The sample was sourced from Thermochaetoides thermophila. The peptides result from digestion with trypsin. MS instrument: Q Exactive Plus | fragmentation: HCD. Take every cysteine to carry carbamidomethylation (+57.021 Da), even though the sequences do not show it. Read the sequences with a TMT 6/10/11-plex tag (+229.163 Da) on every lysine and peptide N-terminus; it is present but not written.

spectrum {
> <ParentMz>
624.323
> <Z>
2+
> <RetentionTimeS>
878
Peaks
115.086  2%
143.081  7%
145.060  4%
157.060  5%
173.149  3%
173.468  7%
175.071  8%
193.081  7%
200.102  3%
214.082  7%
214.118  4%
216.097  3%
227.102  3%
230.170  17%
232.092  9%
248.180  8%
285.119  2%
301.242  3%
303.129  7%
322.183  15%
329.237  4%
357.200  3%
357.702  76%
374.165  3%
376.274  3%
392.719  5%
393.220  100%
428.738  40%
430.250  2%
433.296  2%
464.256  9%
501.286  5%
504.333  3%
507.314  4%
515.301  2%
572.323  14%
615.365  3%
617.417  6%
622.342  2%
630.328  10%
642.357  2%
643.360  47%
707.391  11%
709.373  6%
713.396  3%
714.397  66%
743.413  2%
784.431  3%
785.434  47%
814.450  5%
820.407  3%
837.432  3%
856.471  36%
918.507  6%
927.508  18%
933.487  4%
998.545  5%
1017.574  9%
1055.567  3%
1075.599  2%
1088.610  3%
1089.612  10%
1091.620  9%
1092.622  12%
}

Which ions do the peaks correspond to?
{"193.081": "y2 +SS", "430.250": "b2 +AE", "501.286": "b3 +A", "572.323": "b4 +A", "643.360": "b5 +A", "714.397": "b6 +A", "785.434": "b7 +A", "856.471": "b8 +A", "927.508": "b9 +A", "998.545": "b10 +A", "1055.567": "b11 +G", "175.071": "y2-H2O", "232.092": "y3-H2O", "303.129": "y4-H2O", "374.165": "y5-H2O", "615.365": "a5", "200.102": "int(AAG)", "214.118": "int(AAA)", "216.097": "int(AGS)", "230.170": "tag ion"}

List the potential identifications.
AEAAAAAAAAGSS (almost certain)

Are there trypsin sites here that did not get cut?
Missed cleavages: none.

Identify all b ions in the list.
b2, b3, b4, b5, b6, b7, b8, b9, b10 and b11.